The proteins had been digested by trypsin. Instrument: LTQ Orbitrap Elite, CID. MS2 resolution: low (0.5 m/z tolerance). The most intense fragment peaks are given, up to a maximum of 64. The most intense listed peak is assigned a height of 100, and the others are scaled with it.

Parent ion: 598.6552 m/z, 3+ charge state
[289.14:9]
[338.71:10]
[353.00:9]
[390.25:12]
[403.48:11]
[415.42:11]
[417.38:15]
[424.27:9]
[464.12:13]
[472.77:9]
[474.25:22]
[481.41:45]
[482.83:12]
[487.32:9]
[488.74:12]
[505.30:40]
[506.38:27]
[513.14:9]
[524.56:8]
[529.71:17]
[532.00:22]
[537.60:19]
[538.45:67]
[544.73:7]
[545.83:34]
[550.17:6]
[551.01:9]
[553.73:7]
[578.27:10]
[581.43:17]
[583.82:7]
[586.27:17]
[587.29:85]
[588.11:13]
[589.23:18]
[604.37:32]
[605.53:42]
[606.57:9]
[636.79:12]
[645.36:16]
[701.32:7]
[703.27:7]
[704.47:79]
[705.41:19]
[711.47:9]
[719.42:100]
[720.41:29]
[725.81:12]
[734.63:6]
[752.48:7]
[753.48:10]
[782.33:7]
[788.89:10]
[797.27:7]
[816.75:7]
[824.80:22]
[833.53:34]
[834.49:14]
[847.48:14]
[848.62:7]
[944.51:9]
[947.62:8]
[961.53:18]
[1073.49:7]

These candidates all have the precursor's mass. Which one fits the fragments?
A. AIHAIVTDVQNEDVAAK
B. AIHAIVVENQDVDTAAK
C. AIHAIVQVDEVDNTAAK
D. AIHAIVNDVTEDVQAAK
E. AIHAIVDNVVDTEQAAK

B fits best. b and y ions matched: 11 for A, 25 for B, 17 for C, 11 for D and 12 for E.

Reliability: high
Fragment ions: 719.42 [y7]; 704.47 [b7]; 538.45 [b10²⁺]; 481.41 [y9²⁺]; 605.53 [b6]; 505.30 [y5]; 833.53 [b8]; 545.83 [y10²⁺]; 604.37 [y6]; 720.41 [y7 iso1]; 474.25 [b9²⁺]; 824.80 [b16²⁺]; 705.41 [b7 iso1]; 961.53 [y9]; 417.38 [b8²⁺]; 847.48 [y8]; 834.49 [b8 iso1]; 390.25 [y4]; 415.42 [y8-H2O²⁺]; 788.89 [b15²⁺]; 753.48 [b14²⁺]; 353.00 [b7²⁺]; 289.14 [y3]; 487.32 [y5-H2O]; 606.57 [b6 iso1]; 944.51 [y9-NH3]; 424.27 [y8²⁺]; 947.62 [b9]; 848.62 [y8 iso1]; 1073.49 [y10-NH3]